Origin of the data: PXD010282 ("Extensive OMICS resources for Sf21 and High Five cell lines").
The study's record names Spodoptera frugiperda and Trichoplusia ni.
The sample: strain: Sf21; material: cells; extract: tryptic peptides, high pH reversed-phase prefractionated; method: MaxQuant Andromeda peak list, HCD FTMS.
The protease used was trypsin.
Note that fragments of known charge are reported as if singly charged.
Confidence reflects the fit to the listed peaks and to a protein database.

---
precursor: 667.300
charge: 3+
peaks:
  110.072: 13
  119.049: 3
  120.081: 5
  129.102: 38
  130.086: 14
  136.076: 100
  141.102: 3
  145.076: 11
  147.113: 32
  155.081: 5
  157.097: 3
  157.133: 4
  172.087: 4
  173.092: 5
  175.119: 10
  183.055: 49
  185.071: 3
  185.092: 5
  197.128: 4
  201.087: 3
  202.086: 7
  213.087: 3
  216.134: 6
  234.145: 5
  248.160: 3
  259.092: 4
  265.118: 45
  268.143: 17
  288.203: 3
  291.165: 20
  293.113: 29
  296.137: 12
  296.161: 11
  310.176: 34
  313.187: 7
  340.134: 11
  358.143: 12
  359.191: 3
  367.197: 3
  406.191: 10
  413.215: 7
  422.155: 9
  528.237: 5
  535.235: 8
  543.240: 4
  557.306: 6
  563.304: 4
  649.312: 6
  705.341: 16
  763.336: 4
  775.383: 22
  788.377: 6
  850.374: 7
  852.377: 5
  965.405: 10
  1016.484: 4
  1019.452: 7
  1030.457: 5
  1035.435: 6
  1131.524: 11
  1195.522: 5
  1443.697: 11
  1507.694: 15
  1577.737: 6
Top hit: YEEAPSKDDLM(ox)GIEDGSK
Assignment confidence: 0.99
Mods: oxidation on M11; Share of listed intensity explained: 55%; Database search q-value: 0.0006; Residues whose order the peaks leave open: Y1-E2, P5-K7, G12-I13
Peak assignments:
129.10 y(1)-H2O
130.09 y(1)-NH3
136.08 imm Y
147.11 y(1)
157.10 int(PS-CO)
173.09 int(EA-CO)
185.09 int(PS)
201.09 int(EA)
216.13 y(2)-H2O
234.15 y(2)
259.09 int(EE)
265.12 a(2)
291.17 y(3)
293.11 b(2)
313.19 int(PSK)
406.19 y(4)
422.16 b(3)
535.24 y(5)
543.24 int(PSKDD)
705.34 y(7)
788.38 y(8)-CH4SO
852.38 y(8)
1016.48 y(10)-CH4SO
1035.44 b(9)
1195.52 y(11)
1443.70 y(14)-CH4SO
1507.69 y(14)